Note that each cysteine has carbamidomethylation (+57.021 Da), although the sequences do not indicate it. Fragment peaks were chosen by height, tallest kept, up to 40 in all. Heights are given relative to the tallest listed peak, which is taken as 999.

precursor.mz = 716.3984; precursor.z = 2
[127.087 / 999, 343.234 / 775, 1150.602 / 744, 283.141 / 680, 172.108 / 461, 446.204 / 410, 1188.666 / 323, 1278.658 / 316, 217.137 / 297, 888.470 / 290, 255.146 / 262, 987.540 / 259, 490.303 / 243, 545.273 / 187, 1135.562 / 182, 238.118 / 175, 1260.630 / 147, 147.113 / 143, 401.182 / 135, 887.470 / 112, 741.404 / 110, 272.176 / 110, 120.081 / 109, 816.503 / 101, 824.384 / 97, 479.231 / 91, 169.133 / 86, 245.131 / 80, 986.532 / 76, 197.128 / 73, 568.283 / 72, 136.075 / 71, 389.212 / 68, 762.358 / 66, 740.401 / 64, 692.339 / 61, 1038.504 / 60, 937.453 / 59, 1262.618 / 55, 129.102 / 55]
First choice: MLGSDIVLTIAGNK
Confidence in the match: weak
Precursor neutral mass: 1430.782 Da
Peak labels:
- 129.102: y1-H2O+
- 147.113: y1+
- 217.137: a2+
- 245.131: b2+
- 389.212: y4+

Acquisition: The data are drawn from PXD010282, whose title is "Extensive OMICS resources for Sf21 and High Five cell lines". The study covers Spodoptera frugiperda and Trichoplusia ni. Conditions of this sample: strain: High Five; material: cells; extract: tryptic peptides, high pH reversed-phase prefractionated; method: MaxQuant Andromeda peak list, HCD FTMS. The peptides result from digestion with trypsin. The peak lists were processed by MaxQuant, which moves fragments of known charge to their 1+ m/z.